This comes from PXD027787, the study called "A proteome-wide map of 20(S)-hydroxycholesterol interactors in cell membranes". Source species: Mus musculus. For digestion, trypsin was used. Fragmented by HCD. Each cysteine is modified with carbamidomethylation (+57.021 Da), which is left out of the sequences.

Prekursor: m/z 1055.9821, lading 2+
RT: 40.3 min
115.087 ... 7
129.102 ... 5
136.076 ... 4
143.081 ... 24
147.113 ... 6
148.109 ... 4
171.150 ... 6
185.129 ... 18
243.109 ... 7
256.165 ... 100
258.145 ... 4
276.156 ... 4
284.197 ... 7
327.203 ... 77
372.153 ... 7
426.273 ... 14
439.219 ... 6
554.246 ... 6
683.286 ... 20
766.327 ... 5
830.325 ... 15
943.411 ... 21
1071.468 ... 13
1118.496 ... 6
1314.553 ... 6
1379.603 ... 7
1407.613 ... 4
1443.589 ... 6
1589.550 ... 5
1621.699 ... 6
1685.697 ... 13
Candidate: (carb)-VLAVNQENEQLM(ox)EDYEK
Posterior probability: 0.90
PTMs: carbamylation on the N-terminus and oxidation on M12 | Theoretical neutral mass: 2109.9525 Da | Precursor error: -1.3 ppm | Taxon: Mus musculus | Stretches of unproven order: N5-Q6, N8-E9
Fragment ions:
- 115.087: a1
- 129.102: y1-H2O
- 136.076: imm. Y
- 143.081: b1
- 147.113: y1
- 185.129: int(LA)
- 243.109: int(NQ)
- 256.165: b2
- 258.145: y2-H2O
- 276.156: y2
- 284.197: int(LAV)
- 327.203: b3
- 372.153: int(NQE)
- 426.273: b4
- 439.219: y3
- 554.246: y4
- 683.286: y5
- 766.327: y6-CH4SO
- 830.325: y6
- 943.411: y7
- 1071.468: y8
- 1314.553: y10
- 1379.603: y11-CH4SO
- 1443.589: y11
- 1621.699: y13-CH4SO
- 1685.697: y13